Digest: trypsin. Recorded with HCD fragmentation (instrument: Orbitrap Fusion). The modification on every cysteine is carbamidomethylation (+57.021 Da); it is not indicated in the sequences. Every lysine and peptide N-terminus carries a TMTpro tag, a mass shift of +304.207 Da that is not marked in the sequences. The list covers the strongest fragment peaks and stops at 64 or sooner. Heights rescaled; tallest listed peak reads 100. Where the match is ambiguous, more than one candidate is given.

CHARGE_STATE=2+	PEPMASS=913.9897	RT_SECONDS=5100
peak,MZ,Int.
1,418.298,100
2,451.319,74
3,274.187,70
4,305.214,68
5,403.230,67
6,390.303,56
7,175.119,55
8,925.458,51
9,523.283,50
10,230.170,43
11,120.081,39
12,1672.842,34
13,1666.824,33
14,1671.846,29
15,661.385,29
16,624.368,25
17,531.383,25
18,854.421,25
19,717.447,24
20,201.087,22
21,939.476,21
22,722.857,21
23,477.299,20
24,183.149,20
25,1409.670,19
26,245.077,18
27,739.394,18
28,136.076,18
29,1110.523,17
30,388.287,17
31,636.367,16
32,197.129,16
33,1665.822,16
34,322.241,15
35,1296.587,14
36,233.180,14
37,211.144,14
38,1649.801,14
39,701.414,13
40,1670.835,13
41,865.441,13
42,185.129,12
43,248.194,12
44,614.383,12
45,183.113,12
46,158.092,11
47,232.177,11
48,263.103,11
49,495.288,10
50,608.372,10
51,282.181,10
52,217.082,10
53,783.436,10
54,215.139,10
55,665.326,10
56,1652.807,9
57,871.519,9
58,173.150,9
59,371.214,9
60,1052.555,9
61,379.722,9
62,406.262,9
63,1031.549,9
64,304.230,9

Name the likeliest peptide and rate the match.
#1 LIGEMNSLFDEVR - 99%

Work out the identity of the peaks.
120.081: imm(F); 158.092: y1-NH3; 175.119: y1; 274.187: y2; 305.214: cleaved tag; 390.303: a1; 403.230: y3; 418.298: b1; 531.383: b2; 665.326: y5; 717.447: b4; 865.441: y7; 1031.549: b7-H2O; 1110.523: y9; 1296.587: y11; 1409.670: y12